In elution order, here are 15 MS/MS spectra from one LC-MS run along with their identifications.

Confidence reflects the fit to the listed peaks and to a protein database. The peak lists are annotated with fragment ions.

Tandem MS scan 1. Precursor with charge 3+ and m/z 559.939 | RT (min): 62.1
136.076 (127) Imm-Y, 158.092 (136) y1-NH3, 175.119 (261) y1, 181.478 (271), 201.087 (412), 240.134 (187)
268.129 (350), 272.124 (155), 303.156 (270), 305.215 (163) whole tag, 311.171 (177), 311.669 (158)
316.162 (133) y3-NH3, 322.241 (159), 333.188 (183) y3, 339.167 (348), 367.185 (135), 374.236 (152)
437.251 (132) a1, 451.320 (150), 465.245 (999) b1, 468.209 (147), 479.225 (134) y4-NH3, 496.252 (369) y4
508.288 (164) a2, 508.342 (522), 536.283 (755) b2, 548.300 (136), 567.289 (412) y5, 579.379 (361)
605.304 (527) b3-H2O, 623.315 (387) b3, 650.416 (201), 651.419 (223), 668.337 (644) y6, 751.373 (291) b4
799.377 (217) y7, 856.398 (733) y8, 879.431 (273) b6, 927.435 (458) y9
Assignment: [TMTpro]-C[Carbamidomethyl]ASQAGMTAYGTR
Assignment confidence: 0.99
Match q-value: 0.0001

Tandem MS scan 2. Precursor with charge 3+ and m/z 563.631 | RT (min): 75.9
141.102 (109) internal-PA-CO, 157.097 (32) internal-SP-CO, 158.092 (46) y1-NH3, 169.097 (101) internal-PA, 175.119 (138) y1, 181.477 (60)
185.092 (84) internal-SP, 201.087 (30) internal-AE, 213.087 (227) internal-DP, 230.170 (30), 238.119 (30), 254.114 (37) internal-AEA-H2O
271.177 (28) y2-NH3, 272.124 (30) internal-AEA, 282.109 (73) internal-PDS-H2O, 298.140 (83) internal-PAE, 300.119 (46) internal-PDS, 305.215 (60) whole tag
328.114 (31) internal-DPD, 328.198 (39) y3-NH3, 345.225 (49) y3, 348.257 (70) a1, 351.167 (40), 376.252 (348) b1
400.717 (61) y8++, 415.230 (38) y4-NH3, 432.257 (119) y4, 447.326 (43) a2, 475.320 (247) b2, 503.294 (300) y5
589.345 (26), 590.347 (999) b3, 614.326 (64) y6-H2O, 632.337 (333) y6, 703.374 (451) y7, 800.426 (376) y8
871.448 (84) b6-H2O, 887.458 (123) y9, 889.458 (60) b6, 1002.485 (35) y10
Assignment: [TMTpro]-AVDPDSPAEASGLR
Assignment confidence: 0.99
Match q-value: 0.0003

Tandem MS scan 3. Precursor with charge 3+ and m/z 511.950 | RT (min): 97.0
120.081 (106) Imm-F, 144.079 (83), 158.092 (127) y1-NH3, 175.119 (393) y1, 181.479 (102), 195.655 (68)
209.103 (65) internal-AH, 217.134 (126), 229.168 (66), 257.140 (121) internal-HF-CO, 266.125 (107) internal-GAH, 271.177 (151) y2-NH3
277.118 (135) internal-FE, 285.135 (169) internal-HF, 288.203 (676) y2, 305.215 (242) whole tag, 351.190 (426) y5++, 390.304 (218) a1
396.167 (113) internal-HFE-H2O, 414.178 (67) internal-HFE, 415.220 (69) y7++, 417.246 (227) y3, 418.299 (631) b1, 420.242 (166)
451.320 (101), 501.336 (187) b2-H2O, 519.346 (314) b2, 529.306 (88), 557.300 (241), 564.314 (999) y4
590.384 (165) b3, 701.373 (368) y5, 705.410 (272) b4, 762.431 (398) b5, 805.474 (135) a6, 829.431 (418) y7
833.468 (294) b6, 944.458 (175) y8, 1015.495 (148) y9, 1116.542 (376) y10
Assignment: [TMTpro]-ITADGAHFELR
Assignment confidence: 0.99
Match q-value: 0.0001

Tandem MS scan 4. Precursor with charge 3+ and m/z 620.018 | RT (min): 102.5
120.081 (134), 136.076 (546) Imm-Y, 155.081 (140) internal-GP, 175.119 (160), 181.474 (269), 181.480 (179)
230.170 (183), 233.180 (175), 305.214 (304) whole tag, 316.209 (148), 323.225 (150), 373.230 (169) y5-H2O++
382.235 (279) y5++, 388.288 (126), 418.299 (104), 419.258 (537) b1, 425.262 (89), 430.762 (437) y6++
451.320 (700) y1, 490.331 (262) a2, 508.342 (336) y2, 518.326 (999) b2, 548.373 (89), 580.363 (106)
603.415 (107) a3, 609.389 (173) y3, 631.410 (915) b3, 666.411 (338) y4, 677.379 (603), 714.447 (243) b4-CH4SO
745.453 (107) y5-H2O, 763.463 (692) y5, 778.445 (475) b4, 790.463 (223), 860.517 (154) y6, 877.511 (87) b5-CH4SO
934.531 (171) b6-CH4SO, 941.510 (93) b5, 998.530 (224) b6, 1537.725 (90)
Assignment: [TMTpro]-NVLM[Oxidation]YGPPGTGK[TMTpro]
Assignment confidence: 0.99
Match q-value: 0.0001

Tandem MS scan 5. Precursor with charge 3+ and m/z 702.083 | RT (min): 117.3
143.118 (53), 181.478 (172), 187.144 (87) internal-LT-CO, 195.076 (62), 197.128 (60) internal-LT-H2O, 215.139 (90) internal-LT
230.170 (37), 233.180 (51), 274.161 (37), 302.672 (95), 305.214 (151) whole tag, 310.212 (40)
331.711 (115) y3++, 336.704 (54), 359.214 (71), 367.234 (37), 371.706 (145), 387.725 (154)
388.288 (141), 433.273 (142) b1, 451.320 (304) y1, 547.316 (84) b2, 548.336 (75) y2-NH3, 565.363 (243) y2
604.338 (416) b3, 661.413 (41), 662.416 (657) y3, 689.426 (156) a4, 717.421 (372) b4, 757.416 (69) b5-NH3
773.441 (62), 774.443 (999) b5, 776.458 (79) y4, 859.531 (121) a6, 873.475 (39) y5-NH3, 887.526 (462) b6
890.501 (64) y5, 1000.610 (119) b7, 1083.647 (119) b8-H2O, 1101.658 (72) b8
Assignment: [TMTpro]-QNGIGILTLNNPNK[TMTpro]
Assignment confidence: 0.99
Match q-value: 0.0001

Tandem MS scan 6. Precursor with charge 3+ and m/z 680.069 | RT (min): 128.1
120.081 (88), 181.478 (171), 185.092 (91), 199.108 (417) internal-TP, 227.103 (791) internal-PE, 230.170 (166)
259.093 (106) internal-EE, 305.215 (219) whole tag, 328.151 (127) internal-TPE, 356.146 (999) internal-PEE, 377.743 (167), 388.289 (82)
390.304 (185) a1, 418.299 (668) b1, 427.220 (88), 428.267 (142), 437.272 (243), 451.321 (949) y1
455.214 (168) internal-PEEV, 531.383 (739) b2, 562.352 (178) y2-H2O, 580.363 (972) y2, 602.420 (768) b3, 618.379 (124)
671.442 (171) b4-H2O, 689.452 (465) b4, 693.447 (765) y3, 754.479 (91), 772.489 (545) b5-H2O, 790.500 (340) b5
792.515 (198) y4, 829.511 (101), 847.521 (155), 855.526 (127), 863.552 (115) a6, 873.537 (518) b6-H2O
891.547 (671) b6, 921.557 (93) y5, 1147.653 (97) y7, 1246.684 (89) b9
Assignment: [TMTpro]-LLASTTPEEVLEK[TMTpro]
Assignment confidence: 0.99
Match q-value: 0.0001

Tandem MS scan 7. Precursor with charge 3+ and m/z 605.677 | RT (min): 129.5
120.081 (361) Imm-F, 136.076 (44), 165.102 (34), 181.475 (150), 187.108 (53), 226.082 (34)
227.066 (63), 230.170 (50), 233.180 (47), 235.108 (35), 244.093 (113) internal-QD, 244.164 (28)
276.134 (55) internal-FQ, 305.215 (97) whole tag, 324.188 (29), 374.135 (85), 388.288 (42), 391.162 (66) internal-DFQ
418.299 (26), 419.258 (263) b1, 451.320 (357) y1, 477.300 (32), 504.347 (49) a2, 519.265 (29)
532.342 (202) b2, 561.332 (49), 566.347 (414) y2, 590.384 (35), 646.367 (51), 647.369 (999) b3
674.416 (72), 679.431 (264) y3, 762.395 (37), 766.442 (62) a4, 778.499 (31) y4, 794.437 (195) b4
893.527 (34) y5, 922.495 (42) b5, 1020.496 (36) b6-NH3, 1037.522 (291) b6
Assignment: [TMTpro]-NLDFQDVLDK[TMTpro]
Assignment confidence: 0.99
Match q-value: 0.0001

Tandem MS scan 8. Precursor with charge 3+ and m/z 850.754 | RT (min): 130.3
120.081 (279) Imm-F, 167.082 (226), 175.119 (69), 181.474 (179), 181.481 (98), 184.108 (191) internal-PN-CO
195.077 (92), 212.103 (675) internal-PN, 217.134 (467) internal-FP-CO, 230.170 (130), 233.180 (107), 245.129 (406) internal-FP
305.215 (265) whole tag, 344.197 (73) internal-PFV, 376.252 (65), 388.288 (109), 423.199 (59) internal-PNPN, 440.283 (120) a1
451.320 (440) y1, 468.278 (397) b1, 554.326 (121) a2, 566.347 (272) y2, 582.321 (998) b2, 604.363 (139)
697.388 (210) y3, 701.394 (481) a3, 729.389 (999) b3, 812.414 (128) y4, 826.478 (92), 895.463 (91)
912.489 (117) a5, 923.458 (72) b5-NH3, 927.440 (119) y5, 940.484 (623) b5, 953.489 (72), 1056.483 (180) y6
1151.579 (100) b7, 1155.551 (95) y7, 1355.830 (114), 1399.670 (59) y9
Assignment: [TMTpro]-YNFPNPNPFVEDDMDK[TMTpro]
Assignment confidence: 0.99
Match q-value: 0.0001

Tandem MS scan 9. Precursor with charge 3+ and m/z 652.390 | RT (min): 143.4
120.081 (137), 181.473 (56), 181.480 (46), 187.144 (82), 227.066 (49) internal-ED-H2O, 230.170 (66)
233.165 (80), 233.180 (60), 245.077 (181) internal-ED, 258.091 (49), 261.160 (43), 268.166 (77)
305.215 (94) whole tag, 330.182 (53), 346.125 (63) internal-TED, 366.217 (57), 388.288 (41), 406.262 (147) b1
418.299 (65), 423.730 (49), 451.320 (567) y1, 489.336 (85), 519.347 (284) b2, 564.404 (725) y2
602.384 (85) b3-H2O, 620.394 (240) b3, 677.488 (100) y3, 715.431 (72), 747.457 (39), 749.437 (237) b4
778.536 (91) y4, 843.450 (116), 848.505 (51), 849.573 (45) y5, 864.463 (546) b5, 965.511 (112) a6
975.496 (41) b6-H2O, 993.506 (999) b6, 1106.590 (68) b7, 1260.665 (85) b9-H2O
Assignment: [TMTpro]-TLTEDEIATILK[TMTpro]
Assignment confidence: 0.99
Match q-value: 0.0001

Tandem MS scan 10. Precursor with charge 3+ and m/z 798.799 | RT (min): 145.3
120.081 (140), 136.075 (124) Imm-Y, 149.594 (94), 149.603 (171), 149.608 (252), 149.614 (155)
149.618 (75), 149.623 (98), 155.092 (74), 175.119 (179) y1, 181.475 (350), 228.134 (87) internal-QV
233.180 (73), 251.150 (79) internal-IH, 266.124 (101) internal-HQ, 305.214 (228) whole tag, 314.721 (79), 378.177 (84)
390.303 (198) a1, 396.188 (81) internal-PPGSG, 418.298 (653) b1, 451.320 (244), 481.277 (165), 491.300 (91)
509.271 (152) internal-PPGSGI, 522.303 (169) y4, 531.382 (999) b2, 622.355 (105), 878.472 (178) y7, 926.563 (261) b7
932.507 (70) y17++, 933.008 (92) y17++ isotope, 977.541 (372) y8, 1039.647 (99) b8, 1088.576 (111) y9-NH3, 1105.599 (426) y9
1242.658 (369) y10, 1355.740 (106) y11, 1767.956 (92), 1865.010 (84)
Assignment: [TMTpro]-IIPPGSGIIHQVNLEYLAR
Assignment confidence: 0.99
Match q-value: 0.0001

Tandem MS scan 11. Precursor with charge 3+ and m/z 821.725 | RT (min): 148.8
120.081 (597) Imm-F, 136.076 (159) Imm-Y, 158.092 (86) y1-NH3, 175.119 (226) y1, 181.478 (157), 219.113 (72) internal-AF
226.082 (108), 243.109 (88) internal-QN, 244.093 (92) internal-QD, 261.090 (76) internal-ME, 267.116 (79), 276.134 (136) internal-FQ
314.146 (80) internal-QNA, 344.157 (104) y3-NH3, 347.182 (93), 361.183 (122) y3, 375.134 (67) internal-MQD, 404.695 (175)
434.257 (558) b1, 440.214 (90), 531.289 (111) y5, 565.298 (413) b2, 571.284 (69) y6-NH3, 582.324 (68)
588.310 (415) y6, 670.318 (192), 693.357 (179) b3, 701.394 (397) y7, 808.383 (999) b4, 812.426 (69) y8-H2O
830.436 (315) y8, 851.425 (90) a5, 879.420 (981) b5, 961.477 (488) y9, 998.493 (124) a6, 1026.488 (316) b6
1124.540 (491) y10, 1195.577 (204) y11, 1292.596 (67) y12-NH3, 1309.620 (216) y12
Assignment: [TMTpro]-EMQDAFQNAYMELGGLGER
Assignment confidence: 0.99
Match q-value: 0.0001

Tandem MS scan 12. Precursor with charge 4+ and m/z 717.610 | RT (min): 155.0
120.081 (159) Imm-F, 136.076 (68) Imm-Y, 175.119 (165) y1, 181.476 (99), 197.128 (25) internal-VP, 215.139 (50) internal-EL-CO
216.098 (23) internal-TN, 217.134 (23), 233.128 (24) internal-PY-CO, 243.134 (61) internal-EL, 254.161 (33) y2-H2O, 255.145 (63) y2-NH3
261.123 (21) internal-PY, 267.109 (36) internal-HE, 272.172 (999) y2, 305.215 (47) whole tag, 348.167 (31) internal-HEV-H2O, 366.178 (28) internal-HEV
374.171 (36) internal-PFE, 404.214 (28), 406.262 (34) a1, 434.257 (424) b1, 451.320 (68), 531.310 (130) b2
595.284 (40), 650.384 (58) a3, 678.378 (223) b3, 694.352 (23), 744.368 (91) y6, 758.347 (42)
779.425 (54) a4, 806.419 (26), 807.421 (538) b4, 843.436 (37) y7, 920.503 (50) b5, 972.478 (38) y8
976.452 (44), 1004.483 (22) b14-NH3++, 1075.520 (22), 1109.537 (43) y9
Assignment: [TMTpro]-EPFELEAFYTNLHEVPYPDPR
Assignment confidence: 0.99
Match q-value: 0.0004

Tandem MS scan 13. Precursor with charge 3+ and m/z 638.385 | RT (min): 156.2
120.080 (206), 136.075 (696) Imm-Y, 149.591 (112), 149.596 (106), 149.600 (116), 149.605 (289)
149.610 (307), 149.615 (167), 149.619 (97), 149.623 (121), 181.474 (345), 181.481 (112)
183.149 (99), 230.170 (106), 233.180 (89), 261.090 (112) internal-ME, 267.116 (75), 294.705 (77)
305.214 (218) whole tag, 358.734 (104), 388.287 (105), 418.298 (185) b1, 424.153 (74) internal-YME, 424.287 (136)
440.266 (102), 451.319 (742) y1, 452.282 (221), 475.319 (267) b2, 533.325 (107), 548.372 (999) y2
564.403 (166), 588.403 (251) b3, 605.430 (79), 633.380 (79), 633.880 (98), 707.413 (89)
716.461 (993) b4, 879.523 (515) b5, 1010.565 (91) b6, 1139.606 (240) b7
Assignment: [TMTpro]-LGLQYMELIPK[TMTpro]
Assignment confidence: 0.99
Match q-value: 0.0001

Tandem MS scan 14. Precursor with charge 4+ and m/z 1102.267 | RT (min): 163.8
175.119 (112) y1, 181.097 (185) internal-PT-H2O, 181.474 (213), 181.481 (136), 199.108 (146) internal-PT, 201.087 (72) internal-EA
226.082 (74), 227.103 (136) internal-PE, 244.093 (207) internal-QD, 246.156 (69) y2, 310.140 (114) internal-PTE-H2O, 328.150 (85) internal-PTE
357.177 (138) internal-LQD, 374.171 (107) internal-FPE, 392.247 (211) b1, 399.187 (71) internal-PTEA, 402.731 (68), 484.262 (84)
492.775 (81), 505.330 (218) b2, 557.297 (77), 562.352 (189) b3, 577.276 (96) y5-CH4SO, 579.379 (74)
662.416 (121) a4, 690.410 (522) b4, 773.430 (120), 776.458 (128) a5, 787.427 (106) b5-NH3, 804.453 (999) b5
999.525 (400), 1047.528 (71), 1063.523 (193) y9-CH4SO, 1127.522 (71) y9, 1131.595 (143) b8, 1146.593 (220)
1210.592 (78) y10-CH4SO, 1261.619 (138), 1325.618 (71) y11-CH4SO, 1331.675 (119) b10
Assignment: [TMTpro]-SLGQNPTEAELQDMINEVDADGNGTIDFPEFLTM[Oxidation]M[Oxidation]AR
Assignment confidence: 0.85
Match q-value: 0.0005

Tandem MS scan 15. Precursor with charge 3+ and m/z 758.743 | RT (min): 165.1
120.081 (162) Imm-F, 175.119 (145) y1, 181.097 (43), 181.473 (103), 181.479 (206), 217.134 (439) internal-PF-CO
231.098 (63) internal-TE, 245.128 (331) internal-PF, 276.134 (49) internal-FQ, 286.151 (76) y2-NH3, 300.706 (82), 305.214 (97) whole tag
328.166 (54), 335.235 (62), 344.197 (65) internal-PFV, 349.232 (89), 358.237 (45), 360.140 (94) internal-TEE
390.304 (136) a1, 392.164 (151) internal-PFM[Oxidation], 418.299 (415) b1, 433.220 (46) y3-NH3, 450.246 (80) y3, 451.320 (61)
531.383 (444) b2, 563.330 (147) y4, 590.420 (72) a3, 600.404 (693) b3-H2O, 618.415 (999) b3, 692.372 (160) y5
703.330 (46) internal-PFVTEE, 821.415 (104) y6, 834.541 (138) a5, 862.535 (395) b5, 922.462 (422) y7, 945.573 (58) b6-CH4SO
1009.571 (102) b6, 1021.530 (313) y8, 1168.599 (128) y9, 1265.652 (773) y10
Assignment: [TMTpro]-LLSPFM[Oxidation]PFVTEELFQR
Assignment confidence: 0.99
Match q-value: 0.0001

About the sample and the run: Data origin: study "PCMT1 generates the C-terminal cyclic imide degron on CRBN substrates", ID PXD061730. Organisms in this study: Homo sapiens and Mus musculus. Sample conditions: run type: fraction series; material: hippocampus; tmt channels: wild type and Crbn knockout mice (4 each); fraction: 7. Proteolysis was carried out with trypsin. Acquisition: HCD on Orbitrap Eclipse.